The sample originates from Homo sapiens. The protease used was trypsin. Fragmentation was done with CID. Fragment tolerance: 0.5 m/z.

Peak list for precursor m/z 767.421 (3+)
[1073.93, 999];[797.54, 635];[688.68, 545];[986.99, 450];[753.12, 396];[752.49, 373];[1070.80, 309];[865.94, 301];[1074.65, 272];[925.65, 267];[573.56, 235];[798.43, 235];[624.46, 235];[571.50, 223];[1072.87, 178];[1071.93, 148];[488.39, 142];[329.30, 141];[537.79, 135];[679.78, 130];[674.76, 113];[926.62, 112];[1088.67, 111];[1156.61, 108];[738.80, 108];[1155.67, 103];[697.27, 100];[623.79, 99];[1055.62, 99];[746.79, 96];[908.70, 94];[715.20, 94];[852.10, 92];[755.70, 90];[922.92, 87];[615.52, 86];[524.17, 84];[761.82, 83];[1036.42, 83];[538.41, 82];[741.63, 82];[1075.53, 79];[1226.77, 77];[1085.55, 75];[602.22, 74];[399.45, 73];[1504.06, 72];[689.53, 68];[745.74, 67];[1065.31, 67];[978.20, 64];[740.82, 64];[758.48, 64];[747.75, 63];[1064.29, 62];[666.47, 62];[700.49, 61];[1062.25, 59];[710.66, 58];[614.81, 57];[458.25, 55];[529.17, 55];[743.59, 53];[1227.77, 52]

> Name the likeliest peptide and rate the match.
(tmtpro)-RWQLSVATEQPELEGPR
Confidence: secure

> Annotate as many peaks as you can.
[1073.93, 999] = unassigned;[797.54, 635] = y7;[688.68, 545] = b9^2;[986.99, 450] = b14^2;[753.12, 396] = unassigned;[752.49, 373] = b10^2;[1070.80, 309] = unassigned;[865.94, 301] = b12^2;[1074.65, 272] = b6;[925.65, 267] = y8;[573.56, 235] = b7^2;[798.43, 235] = y7 isotope;[624.46, 235] = unassigned;[571.50, 223] = y5;[1072.87, 178] = unassigned;[1071.93, 148] = unassigned;[488.39, 142] = b5^2;[329.30, 141] = y3;[537.79, 135] = b6^2;[679.78, 130] = unassigned;[674.76, 113] = unassigned;[926.62, 112] = y8 isotope;[1088.67, 111] = unassigned;[1156.61, 108] = unassigned;[738.80, 108] = unassigned;[1155.67, 103] = y10;[697.27, 100] = unassigned;[623.79, 99] = b8^2;[1055.62, 99] = unassigned;[746.79, 96] = unassigned;[908.70, 94] = unassigned;[715.20, 94] = unassigned;[852.10, 92] = unassigned;[755.70, 90] = unassigned;[922.92, 87] = unassigned;[615.52, 86] = unassigned;[524.17, 84] = unassigned;[761.82, 83] = precursor-H2O^3;[1036.42, 83] = unassigned;[538.41, 82] = unassigned;[741.63, 82] = unassigned;[1075.53, 79] = b6 isotope;[1226.77, 77] = y11;[1085.55, 75] = unassigned;[602.22, 74] = unassigned;[399.45, 73] = y7^2;[1504.06, 72] = b10;[689.53, 68] = unassigned;[745.74, 67] = unassigned;[1065.31, 67] = unassigned;[978.20, 64] = unassigned;[740.82, 64] = unassigned;[758.48, 64] = b3-NH3;[747.75, 63] = unassigned;[1064.29, 62] = unassigned;[666.47, 62] = unassigned;[700.49, 61] = y6;[1062.25, 59] = unassigned;[710.66, 58] = unassigned;[614.81, 57] = unassigned;[458.25, 55] = y4;[529.17, 55] = unassigned;[743.59, 53] = b10-H2O^2;[1227.77, 52] = y11 isotope

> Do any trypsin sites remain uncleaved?
Missed after R1; count 1.

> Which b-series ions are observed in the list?
b5, b6, b7, b8, b9, b10, b12 and b14.

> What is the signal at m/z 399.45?
The ion at m/z 399.45 is y7^2, corresponding to the last 7 residues (PELEGPR), charge 2+.

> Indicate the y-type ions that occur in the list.
y3, y4, y5, y6, y7, y8, y10 and y11.